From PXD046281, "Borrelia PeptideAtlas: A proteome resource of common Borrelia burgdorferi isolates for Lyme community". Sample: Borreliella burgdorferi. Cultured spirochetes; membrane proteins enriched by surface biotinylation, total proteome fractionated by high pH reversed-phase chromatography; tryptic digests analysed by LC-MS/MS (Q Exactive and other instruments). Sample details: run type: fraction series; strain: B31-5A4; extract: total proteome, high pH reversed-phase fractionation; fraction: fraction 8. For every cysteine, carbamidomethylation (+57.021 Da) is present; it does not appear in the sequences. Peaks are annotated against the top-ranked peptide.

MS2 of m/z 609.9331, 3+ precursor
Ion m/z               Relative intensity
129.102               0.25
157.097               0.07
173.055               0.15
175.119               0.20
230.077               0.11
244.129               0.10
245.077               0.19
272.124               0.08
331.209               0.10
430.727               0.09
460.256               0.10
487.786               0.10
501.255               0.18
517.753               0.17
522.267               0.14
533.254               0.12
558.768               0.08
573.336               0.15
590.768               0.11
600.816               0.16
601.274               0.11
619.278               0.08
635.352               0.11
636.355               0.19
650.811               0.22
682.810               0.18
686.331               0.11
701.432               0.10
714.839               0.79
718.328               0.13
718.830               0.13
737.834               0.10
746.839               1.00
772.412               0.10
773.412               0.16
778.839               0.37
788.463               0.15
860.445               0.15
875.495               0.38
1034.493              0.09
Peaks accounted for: nothing assigned
Putative peptide: unassigned
Measured neutral mass: 1826.777 Da